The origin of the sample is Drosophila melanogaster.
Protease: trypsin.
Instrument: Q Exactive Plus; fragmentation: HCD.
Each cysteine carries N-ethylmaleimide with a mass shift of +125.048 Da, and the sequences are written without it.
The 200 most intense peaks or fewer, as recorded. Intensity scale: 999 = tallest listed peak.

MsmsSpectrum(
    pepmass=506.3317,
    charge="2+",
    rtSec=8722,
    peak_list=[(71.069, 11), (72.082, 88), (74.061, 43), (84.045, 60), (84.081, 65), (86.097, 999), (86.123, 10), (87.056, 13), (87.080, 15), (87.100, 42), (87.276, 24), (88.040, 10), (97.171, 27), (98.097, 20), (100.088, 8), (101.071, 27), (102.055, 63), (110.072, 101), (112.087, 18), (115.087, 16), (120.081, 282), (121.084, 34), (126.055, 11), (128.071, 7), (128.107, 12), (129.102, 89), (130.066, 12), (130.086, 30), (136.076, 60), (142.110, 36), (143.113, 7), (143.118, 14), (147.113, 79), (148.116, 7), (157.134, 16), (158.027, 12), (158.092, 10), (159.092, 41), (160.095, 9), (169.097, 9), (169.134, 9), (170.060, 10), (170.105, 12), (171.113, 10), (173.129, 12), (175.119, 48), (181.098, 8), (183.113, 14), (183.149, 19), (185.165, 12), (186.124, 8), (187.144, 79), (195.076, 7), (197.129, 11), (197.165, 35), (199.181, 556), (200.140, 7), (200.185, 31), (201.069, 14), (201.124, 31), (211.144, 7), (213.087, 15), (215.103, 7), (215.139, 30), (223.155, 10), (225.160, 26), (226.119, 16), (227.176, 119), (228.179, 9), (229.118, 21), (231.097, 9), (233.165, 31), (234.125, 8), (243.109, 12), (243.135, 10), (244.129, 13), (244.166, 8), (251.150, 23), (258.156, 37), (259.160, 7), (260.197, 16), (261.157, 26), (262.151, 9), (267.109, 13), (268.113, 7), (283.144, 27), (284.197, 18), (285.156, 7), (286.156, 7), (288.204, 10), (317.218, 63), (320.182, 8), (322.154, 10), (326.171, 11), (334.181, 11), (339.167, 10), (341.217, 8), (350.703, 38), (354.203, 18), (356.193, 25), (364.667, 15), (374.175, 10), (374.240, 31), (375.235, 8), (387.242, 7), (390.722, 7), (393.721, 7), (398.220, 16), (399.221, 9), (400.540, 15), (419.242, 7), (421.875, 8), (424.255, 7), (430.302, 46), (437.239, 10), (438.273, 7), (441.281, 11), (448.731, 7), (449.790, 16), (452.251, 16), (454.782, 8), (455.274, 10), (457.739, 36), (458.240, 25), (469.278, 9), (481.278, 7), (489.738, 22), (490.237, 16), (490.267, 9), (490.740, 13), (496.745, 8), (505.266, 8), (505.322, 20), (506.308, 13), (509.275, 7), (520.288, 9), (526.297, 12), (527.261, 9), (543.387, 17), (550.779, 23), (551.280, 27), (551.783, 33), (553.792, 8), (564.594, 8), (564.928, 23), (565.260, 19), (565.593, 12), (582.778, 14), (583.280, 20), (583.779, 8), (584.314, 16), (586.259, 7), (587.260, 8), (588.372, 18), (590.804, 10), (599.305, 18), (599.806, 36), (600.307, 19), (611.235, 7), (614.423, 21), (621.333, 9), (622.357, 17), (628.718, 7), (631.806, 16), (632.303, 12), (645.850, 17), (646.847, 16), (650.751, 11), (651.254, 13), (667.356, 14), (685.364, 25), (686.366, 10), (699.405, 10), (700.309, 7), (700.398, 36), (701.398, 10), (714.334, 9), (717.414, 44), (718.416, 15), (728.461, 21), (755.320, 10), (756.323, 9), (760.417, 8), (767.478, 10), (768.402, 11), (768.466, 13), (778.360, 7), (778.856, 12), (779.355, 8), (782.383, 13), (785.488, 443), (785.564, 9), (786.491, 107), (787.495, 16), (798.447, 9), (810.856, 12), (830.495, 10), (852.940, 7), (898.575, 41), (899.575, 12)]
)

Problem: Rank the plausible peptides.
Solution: LIGNALIGLK
Certainty: very strong

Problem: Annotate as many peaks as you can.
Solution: 84.081 [K-NH3 immonium], 86.097 [L/I immonium], 87.056 [N immonium], 129.102 [y1-H2O], 130.086 [y1-NH3], 143.118 [int(IG-CO)], 147.113 [y1], 148.116 [y1 iso1], 171.113 [int(IG)], 199.181 [a2], 200.185 [a2 iso1], 227.176 [b2], 228.179 [b2 iso1], 243.109 [int(GNA)], 260.197 [y2], 284.197 [b3], 285.156 [int(IGN)], 317.218 [y3], 356.193 [int(IGNA)], 430.302 [y4], 441.281 [y9-NH3²⁺], 449.790 [y9²⁺], 452.251 [b5-NH3], 469.278 [b5], 543.387 [y5], 614.423 [y6], 728.461 [y7], 768.466 [y8-NH3], 785.488 [y8], 786.491 [y8 iso1], 787.495 [y8 iso2], 898.575 [y9], 899.575 [y9 iso1]

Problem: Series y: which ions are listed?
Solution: y1, y2, y3, y4, y5, y6, y7, y8 and y9.

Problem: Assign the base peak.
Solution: The ion at m/z 86.097 is L/I immonium, corresponding to the immonium ion of leucine or isoleucine.